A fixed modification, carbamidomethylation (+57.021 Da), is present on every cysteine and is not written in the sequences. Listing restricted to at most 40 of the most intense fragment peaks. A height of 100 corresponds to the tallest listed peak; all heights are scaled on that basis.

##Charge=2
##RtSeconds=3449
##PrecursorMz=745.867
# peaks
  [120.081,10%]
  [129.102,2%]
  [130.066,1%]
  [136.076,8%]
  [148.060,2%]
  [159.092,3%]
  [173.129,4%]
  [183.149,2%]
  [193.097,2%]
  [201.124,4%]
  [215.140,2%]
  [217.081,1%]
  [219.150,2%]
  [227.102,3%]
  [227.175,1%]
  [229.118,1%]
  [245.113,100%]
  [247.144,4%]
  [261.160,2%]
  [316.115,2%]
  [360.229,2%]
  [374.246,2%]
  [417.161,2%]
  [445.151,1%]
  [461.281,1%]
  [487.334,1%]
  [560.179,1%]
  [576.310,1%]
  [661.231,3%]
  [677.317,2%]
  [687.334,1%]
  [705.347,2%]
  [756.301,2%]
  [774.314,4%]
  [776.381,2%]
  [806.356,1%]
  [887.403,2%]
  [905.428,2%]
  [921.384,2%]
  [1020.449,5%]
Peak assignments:
148.060	y1 +E
245.113	y2 +P
247.144	b2 +VF
360.229	b3 +I
461.281	b4 +T
576.310	b5 +D
705.347	b6 +E
776.381	b7 +A
905.428	b8 +E
1020.449	b9 +D
227.102	y2-H2O
687.334	b6-H2O
887.403	b8-H2O
219.150	a2
201.124	internal-DL-CO
215.140	internal-IT
217.081	internal-TD
227.175	internal-LI
229.118	internal-DL
261.160	internal-FI
316.115	internal-DEA
417.161	internal-TDEA
120.081	imm F
Peptide: VFITDEAEDLIPE
Conf.: 0.99
Formula: C67H103N13O25 | Cleavages seen: 10 of 12 | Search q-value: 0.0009 | Residues the ladder does not order: V1-F2

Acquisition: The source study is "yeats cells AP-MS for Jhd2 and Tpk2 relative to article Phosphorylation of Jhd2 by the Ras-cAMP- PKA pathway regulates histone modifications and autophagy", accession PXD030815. In terms of species, the sample is from Saccharomyces cerevisiae. Yeast grown in YPD to OD600 1.0; bead-beater lysis; anti-FLAG or IgG bead pull-down of tagged bait; on-bead reduction, alkylation, trypsin digestion; C18 desalting; nanoLC (PepMap C18, 70 min gradient) on Q Exactive HF, DDA; Proteome Discoverer search with phosphosites. Conditions of this sample: material: affinity-purified protein complexes from cell lysate; medium: YPD rich medium; time: grown to OD600 1.0; extract: anti-FLAG or IgG bead affinity purification, on-bead trypsin digest. Proteolytic enzyme: trypsin. Instrument used: Q Exactive HF. Fragmentation used: HCD.